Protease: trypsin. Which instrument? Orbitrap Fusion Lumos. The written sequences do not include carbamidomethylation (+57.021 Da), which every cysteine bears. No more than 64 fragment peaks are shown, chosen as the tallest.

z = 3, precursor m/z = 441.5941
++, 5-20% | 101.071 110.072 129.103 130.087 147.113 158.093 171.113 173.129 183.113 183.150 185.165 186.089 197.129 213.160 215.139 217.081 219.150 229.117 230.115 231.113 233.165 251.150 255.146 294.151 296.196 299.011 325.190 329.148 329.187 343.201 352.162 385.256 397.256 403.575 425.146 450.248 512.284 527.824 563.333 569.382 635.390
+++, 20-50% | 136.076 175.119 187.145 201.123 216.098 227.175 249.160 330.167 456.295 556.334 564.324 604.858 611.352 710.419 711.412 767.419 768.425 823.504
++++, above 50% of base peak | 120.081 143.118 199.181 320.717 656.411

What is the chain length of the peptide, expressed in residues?
12 amino acid residues.

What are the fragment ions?
y1 (147.11), y3 (397.26), y4 (512.28), y5 (611.35), y6 (710.42), y7 (823.50), b2 (171.11), y1-H2O (129.10), y1-NH3 (130.09), a2 (143.12), int(ITD) (330.17), int(VDH) (352.16), imm H (110.07)

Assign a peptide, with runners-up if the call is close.
GITDILVVDHLK
Certainty: near certain, 99%

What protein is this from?
ADP-L-glycero-D-manno-heptose-6-epimerase (hldD, Q06963), residues 23 to 34.

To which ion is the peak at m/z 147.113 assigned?
The ion at m/z 147.113 is y1, corresponding to the last residue (K), charge 1+.